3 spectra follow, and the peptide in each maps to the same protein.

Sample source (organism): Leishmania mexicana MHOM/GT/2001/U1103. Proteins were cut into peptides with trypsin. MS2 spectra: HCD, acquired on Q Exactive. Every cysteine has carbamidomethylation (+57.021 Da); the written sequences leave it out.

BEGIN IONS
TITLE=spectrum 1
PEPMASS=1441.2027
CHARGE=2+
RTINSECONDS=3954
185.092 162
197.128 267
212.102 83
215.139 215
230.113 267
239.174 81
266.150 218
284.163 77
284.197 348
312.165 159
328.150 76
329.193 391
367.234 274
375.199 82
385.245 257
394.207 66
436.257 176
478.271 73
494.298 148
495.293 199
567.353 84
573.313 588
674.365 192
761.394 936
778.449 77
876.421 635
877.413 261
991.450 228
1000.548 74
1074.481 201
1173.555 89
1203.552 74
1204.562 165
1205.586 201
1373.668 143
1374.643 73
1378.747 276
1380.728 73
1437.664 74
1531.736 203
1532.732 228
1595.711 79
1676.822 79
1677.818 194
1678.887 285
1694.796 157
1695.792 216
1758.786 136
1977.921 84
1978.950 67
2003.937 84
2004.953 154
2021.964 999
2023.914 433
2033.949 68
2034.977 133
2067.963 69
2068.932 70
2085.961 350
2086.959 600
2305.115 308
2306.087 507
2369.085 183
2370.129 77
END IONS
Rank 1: GLLTQPSVPTEYGTSLVM[Oxidation]DDSTPFPGR
Conf.: confident
Peaks accounted for: 266.15 int(PSV-H2O), 284.16 int(PSV), 284.20 b3, 312.17 y3-NH3, 328.15 int(PTE), 329.19 y3, 367.23 b4-H2O, 385.25 b4, 495.29 b5-H2O, 573.31 y5, 674.37 y6, 761.39 y7, 778.45 b8-H2O, 876.42 y8, 991.45 y9, 1074.48 y10-CH4SO, 1173.56 y11-CH4SO, 1373.67 y13-CH4SO, 1437.66 y13, 1531.74 y15-CH4SO, 1532.73 y15-CH4SO isotope, 1595.71 y15, 1694.80 y16-CH4SO, 1695.79 y16-CH4SO isotope, 1758.79 y16, 2067.96 y19-H2O, 2068.93 y19-NH3, 2085.96 y19, 2086.96 y19 isotope, 2369.09 y22

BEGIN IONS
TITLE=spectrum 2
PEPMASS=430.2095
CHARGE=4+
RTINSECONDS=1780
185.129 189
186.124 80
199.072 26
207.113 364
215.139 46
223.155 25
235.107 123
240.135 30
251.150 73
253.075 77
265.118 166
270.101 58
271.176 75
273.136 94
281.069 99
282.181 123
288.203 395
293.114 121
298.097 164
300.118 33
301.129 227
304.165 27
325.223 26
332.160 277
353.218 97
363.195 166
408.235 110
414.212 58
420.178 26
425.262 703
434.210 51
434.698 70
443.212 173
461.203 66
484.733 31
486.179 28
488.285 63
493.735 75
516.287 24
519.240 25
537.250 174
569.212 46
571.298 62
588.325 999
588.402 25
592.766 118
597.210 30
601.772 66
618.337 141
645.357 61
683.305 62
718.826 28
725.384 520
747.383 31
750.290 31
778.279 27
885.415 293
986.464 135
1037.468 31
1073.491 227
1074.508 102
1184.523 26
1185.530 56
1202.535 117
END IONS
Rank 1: LAPAYESTCHYHLR
Conf.: confident
Peaks accounted for: 185.13 b2, 207.11 int(AY-CO), 223.16 int(HL-CO), 235.11 int(AY), 240.14 int(APA), 251.15 int(HL), 265.12 int(YE-CO), 270.10 int(CH-CO), 271.18 y2-NH3, 273.14 int(HY-CO), 282.18 b3, 288.20 y2, 293.11 int(YE), 298.10 int(CH), 301.13 int(HY), 325.22 a4, 332.16 int(PAY), 353.22 b4, 363.20 y5^2+, 408.24 y3-NH3, 414.21 int(YHL), 425.26 y3, 434.70 y6-NH3^2+, 443.21 y6^2+, 461.20 int(PAYE), 484.73 y7-H2O^2+, 486.18 int(STCH), 488.29 a5, 493.74 y7^2+, 516.29 b5, 537.25 y8^2+, 571.30 y4-NH3, 588.33 y4, 592.77 y9-H2O^2+, 601.77 y9^2+, 683.31 y10^2+, 718.83 y11^2+, 725.38 y5, 885.42 y6, 986.46 y7, 1073.49 y8, 1184.52 y9-H2O, 1202.54 y9

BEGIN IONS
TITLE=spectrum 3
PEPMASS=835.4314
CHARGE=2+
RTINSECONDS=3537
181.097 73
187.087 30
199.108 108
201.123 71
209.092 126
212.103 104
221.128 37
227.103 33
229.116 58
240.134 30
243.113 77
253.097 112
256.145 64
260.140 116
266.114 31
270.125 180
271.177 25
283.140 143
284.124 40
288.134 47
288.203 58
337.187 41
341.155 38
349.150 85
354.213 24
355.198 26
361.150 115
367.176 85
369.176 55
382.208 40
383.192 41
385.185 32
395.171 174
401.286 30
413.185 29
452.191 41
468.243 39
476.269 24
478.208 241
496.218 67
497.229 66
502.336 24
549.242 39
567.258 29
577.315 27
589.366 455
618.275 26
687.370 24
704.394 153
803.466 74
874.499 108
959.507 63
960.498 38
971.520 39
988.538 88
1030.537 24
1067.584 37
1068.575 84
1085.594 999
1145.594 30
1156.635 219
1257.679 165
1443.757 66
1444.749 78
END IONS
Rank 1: EPWTAPNAVDSTLLR
Conf.: confident
Peaks accounted for: 199.11 a2, 209.09 b2-H2O, 212.10 int(PN), 227.10 b2, 260.14 int(WT-CO), 270.13 int(WT-H2O), 271.18 y2-NH3, 283.14 int(APN), 288.13 int(WT), 288.20 y2, 382.21 int(PNAV), 385.19 a3, 395.17 b3-H2O, 401.29 y3, 413.19 b3, 496.22 b4-H2O, 502.34 y4, 567.26 b5-H2O, 589.37 y5, 687.37 y6-NH3, 704.39 y6, 803.47 y7, 874.50 y8, 971.52 y9-NH3, 988.54 y9, 1067.58 y10-H2O, 1068.58 y10-NH3, 1085.59 y10, 1156.64 y11, 1257.68 y12, 1443.76 y13, 1444.75 y13 isotope

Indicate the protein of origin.
Uncharacterized protein (LMXM_28_1180, E9AZT7).

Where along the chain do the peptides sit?
GLLTQPSVPTEYGTSLVMDDSTPFPGR (41-67), EPWTAPNAVDSTLLR (168-182), LAPAYESTCHYHLR (183-196).

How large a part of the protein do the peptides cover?
Coverage by residue: 56 of 226 (25%).